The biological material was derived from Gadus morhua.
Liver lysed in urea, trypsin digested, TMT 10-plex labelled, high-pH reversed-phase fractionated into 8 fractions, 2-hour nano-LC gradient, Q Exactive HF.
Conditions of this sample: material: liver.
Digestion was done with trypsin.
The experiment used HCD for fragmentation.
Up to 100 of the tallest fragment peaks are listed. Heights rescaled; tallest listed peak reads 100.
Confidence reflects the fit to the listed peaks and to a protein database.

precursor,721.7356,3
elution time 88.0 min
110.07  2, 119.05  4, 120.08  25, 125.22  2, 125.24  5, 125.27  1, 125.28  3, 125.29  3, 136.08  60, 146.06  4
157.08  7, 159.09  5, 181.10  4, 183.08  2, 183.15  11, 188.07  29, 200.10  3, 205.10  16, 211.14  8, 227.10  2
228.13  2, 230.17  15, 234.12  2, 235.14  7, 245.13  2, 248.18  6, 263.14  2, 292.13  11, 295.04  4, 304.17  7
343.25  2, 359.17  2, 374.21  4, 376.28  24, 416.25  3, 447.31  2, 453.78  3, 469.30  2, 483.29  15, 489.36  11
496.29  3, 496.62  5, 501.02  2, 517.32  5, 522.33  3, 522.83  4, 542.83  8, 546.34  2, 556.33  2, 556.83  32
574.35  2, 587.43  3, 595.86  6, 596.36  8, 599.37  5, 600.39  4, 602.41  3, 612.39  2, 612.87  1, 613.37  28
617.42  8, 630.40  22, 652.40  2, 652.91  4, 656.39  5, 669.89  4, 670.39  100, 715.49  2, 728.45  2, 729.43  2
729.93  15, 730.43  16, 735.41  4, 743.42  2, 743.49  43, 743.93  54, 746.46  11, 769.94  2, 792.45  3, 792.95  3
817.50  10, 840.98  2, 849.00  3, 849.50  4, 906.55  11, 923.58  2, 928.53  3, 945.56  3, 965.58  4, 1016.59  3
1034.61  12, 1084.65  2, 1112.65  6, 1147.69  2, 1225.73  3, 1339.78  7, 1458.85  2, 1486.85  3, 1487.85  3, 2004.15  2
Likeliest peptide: (+229.16)-K(+229.16)YSQFINFPIYVW [near certain]
PTMs: a TMT 6/10/11-plex tag on the N-terminus and a TMT 6/10/11-plex tag on K1 | Molecular formula: C103[13C]8H157N19[15N]2O23 | Explained intensity: 53% | Precursor neutral mass: 2162.185 Da | Specificity: one end was not made by the enzyme | Stretches of unproven order: Y2-Q4
Peak labels: Imm-F = 120.08 | Imm-Y = 136.08 | Imm-W = 159.09 | int(PI-CO) = 183.15 | y(1) = 205.10 | int(PI) = 211.14 | int(IN) = 228.13 | intact tag = 230.17 | int(YV-CO) = 235.14 | int(FP) = 245.13 | int(YV) = 263.14 | y(2) = 304.17 | int(NFP) = 359.17 | int(PIY) = 374.21 | b(4) 2+ = 483.29 | b(5) 2+ = 556.83 | b(1) = 587.43 | b(6) 2+ = 613.37 | b(7) 2+ = 670.39 | b(8)-NH3 2+ = 735.41 | b(8) 2+ = 743.93 | b(9) 2+ = 792.45 | b(9) 2+ isotope = 792.95 | b(10) 2+ = 849.00 | b(10) 2+ isotope = 849.50 | b(4) = 965.58 | a(5) = 1084.65 | b(5) = 1112.65 | b(6) = 1225.73 | b(7) = 1339.78 | a(8) = 1458.85 | b(8) = 1486.85 | b(8) isotope = 1487.85